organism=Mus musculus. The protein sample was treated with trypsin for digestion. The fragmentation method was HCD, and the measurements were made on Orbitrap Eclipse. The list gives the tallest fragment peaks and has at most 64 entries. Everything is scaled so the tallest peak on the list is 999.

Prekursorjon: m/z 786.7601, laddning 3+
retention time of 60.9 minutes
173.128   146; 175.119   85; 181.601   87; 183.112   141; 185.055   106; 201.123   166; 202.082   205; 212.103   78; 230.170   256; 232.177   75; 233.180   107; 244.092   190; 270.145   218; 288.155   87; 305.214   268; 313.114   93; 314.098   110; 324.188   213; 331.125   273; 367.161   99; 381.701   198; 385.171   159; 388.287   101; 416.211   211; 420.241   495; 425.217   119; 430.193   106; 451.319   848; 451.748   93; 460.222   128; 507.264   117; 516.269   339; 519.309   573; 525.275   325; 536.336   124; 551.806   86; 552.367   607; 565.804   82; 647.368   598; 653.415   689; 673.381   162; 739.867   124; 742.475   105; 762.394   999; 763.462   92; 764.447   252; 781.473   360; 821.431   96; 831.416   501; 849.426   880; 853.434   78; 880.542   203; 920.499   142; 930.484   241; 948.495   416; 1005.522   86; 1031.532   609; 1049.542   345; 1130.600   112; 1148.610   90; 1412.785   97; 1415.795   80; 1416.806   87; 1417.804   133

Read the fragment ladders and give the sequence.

The precursor has m/z 786.7601 and charge 3+, which gives a neutral mass of 2357.258 Da.

Series: y; read from: C-terminus; start: water plus a proton (19.018):
y1 451.319: +432.301 = K(+304.21)
y2 552.367: +101.048 = T
y3 653.415: +101.048 = T
y4 781.473: +128.058 = Q
y5 880.542: +99.069 = V
Gap from the last y ion to MH+: 1477.72 = a gap, left open

Starting from a proton (1.007), the b series reads from the N-terminus:
b1 420.241: +419.234 = D with the terminal +304.21
b2 519.309: +99.068 = V
b3 647.368: +128.059 = Q
b4 762.394: +115.026 = D
b5 849.426: +87.032 = S
b6 948.495: +99.069 = V
b7 1049.542: +101.047 = T
b8 1148.610: +99.068 = V

b 1148.610 plus y 880.542 differs from the neutral mass plus two protons by 330.12 = a gap, left open

Result: [TMTpro]-DVQDSVTV[gap 330.12]VQTTK[TMTpro], incomplete where a mass is shown.

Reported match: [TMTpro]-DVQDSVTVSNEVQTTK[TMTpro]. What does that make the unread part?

The gap of 330.12 is SNE, calculated 330.118.
Calculated mass 2357.257 Da; observed 2357.258 Da.

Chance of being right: 0.99
Assigned peaks: 173.13 int VT-CO; 183.11 int VT-H2O; 201.12 int VT; 202.08 int SN; 244.09 int QD; 270.15 int SVT-H2O; 288.16 int SVT; 305.21 tag ion; 313.11 int QDS-H2O; 331.13 int QDS; 420.24 b1; 430.19 int VQDS; 451.32 y1; 519.31 b2; 552.37 y2; 647.37 b3; 653.42 y3; 762.39 b4; 763.46 y4-H2O; 764.45 y4-NH3; 781.47 y4; 821.43 a5; 831.42 b5-H2O; 849.43 b5; 880.54 y5; 920.50 a6; 930.48 b6-H2O; 948.50 b6; 1031.53 b7-H2O; 1049.54 b7; 1130.60 b8-H2O; 1148.61 b8